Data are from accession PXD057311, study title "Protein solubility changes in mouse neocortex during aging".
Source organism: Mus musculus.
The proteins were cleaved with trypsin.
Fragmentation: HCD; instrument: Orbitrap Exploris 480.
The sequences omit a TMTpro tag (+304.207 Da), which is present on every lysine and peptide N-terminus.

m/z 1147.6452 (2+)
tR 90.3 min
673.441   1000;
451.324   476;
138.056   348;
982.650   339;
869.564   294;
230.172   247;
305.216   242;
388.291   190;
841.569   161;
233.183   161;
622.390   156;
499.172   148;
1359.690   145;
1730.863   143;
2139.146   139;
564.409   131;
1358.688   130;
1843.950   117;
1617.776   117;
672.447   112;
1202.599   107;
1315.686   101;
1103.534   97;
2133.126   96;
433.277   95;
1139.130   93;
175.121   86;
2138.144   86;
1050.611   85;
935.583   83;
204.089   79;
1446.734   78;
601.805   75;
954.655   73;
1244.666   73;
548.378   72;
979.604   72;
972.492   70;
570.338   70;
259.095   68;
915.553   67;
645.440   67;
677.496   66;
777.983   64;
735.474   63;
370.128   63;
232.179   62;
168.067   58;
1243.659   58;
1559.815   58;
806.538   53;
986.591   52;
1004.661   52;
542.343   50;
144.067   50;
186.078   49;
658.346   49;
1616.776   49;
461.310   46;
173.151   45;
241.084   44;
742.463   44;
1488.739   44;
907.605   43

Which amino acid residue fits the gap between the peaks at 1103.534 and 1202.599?
The spacing comes out at 99.065. That corresponds to valine (V), residue mass 99.068.

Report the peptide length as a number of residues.
Residue count: 15.

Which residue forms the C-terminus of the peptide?
Lysine (K).

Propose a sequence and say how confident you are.
1. QHSNSNMVIMLIGNK	0.99

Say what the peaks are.
305.216 -> intact tag | 433.277 -> b1 | 451.324 -> y1 | 542.343 -> a2 | 570.338 -> b2 | 601.805 -> b8²⁺ | 622.390 -> y3 | 658.346 -> b9²⁺ | 735.474 -> y4 | 972.492 -> b6 | 979.604 -> y6 | 1103.534 -> b7 | 1139.130 -> precursor-NH3²⁺ | 1202.599 -> b8 | 1315.686 -> b9 | 1446.734 -> b10 | 1559.815 -> b11 | 1843.950 -> b14

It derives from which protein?
Ras-related protein Rab-2A (Rab2a, P53994), residues 106 to 120.

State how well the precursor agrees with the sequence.
By calculation the m/z is 1147.6339, which means an error of +9.9 ppm.